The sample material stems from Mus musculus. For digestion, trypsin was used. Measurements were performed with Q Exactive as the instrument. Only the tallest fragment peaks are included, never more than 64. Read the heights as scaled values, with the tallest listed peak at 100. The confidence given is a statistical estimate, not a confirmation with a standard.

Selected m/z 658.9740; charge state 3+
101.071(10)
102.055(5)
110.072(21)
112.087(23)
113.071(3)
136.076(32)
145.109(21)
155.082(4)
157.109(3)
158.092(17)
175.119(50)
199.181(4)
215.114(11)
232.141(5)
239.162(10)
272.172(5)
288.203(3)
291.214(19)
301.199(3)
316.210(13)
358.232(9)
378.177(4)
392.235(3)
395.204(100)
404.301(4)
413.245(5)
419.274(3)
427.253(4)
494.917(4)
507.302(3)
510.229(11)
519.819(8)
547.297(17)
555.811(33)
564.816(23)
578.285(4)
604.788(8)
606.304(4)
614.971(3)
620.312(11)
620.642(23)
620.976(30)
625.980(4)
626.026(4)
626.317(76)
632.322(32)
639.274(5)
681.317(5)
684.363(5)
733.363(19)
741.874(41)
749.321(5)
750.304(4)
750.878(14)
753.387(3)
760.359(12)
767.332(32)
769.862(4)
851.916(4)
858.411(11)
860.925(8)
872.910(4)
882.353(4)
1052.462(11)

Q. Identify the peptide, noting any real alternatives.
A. {"[+144.1021]-GRS[+79.9663]LERGLDQEDYGR": 0.99}

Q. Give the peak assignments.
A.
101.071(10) immonium Q
102.055(5) immonium E
110.072(21) unassigned
112.087(23) immonium R-NH3
113.071(3) unassigned
136.076(32) immonium Y
145.109(21) intact tag
155.082(4) unassigned
157.109(3) y1-H2O
158.092(17) y1-NH3
175.119(50) y1
199.181(4) unassigned
215.114(11) y2-NH3
232.141(5) y2
239.162(10) unassigned
272.172(5) unassigned
288.203(3) unassigned
291.214(19) unassigned
301.199(3) unassigned
316.210(13) unassigned
358.232(9) b2
378.177(4) y3-NH3
392.235(3) unassigned
395.204(100) y3
404.301(4) unassigned
413.245(5) b6-H3PO4++
419.274(3) unassigned
427.253(4) b3-H3PO4
494.917(4) unassigned
507.302(3) unassigned
510.229(11) y4
519.819(8) unassigned
547.297(17) unassigned
555.811(33) b9-H3PO4++
564.816(23) unassigned
578.285(4) unassigned
604.788(8) unassigned
606.304(4) unassigned
614.971(3) unassigned
620.312(11) unassigned
620.642(23) unassigned
620.976(30) unassigned
625.980(4) unassigned
626.026(4) unassigned
626.317(76) parent-H3PO4+++
632.322(32) unassigned
639.274(5) y5
681.317(5) unassigned
684.363(5) b11-H3PO4++
733.363(19) unassigned
741.874(41) b12-H3PO4++
749.321(5) y6-H2O
750.304(4) y6-NH3
750.878(14) unassigned
753.387(3) unassigned
760.359(12) y13-H3PO4++
767.332(32) y6
769.862(4) unassigned
851.916(4) b14-H3PO4++
858.411(11) unassigned
860.925(8) unassigned
872.910(4) unassigned
882.353(4) y7
1052.462(11) y9

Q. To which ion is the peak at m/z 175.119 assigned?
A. The peak at m/z 175.119 belongs to y1, i.e. the last residue (R), charge 1+.

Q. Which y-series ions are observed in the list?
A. y1, y2, y3, y4, y5, y6, y7 and y9.

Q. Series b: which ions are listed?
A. b2.